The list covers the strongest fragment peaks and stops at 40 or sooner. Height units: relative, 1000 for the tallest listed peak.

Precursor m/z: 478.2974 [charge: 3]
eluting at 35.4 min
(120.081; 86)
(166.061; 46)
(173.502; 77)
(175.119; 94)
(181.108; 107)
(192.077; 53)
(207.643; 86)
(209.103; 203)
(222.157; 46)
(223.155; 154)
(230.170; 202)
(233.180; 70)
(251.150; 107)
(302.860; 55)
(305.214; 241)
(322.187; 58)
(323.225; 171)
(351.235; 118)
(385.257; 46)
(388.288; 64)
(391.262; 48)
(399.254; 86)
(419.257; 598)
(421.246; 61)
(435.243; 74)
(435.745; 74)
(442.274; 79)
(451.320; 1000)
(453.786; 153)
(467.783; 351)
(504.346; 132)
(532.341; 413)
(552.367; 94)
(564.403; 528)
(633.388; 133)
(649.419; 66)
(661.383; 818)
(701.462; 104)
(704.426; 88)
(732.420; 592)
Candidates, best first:
1. (+304.21)-NLEAHLK(+304.21) (prob. 0.99)
Precursor mass error: +0.6 ppm | Share of listed intensity explained: 75% | Cleavages seen: 6 of 6 | Precursor neutral mass: 1431.870 Da
Fragment ions:
(120.081; 86) unknown
(166.061; 46) unknown
(173.502; 77) unknown
(175.119; 94) unknown
(181.108; 107) int AH-CO
(192.077; 53) unknown
(207.643; 86) unknown
(209.103; 203) int AH
(222.157; 46) unknown
(223.155; 154) int HL-CO
(230.170; 202) unknown
(233.180; 70) unknown
(251.150; 107) int HL
(302.860; 55) unknown
(305.214; 241) whole tag
(322.187; 58) int AHL
(323.225; 171) unknown
(351.235; 118) y_3++
(385.257; 46) unknown
(388.288; 64) unknown
(391.262; 48) a_1
(399.254; 86) unknown
(419.257; 598) b_1
(421.246; 61) unknown
(435.243; 74) b_5++
(435.745; 74) b_5++ 13C
(442.274; 79) y_5-H2O++
(451.320; 1000) y_1
(453.786; 153) unknown
(467.783; 351) unknown
(504.346; 132) a_2
(532.341; 413) b_2
(552.367; 94) unknown
(564.403; 528) y_2
(633.388; 133) a_3
(649.419; 66) unknown
(661.383; 818) b_3
(701.462; 104) y_3
(704.426; 88) a_4
(732.420; 592) b_4

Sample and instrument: The sample analysed here came from Rattus norvegicus. Sample details: material: whole brain. The protease here was trypsin. Instrument = Orbitrap Fusion; fragmentation = HCD.